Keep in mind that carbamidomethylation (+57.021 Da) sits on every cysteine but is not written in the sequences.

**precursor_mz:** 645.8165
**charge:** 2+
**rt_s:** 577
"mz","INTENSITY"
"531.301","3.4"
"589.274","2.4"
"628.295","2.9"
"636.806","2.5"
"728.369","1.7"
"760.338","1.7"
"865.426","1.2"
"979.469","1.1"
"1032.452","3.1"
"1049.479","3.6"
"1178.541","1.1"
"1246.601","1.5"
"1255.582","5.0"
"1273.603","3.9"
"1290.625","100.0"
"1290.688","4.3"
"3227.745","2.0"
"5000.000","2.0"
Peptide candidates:
1) LQGTNMDEARR: 90%
Share of listed intensity explained: 81%; Bonds covered: 3 of 10; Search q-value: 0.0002; Measured neutral mass: 1289.618 Da; Stretches of unproven order: G3-D7, E8-R11
Peak annotations: y4 at 531.301; y9 at 1049.479; y10²⁺ at 589.274; b7 at 760.338; y9-NH3 at 1032.452; parent-H2O²⁺ at 636.806; parent at 1290.625

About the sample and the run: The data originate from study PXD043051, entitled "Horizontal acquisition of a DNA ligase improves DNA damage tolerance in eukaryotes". The sample comes from Adineta vaga. Sample conditions: material: whole animal soluble protein extract. Enzyme used for proteolysis: trypsin. The data come from timsTOF Pro.